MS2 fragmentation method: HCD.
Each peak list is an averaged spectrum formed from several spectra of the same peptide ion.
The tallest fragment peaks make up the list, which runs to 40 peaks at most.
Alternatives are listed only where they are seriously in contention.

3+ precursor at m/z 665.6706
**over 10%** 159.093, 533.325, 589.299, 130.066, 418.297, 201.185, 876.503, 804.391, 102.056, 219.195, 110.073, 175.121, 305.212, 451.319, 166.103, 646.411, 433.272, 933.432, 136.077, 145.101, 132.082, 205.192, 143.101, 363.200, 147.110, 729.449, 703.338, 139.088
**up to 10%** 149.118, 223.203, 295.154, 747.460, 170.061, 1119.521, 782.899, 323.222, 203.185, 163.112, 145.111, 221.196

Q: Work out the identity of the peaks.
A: 175.12 y1 +R, 363.20 y3 +ST, 589.30 y5 +PE, 295.15 y5²⁺, 703.34 y6 +N, 804.39 y7 +T, 933.43 y8 +E, 1119.52 y9 +W, 418.30 b1 +(+304.21)-I, 533.33 b2 +D, 646.41 b3 +L, 747.46 b4 +T, 876.50 b5 +E, 729.45 b4-H2O, 102.06 imm(E), 159.09 imm(W), 305.21 whole tag

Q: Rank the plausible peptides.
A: (+304.21)-IDLTEWETNPESTR
Chance of being right: 99%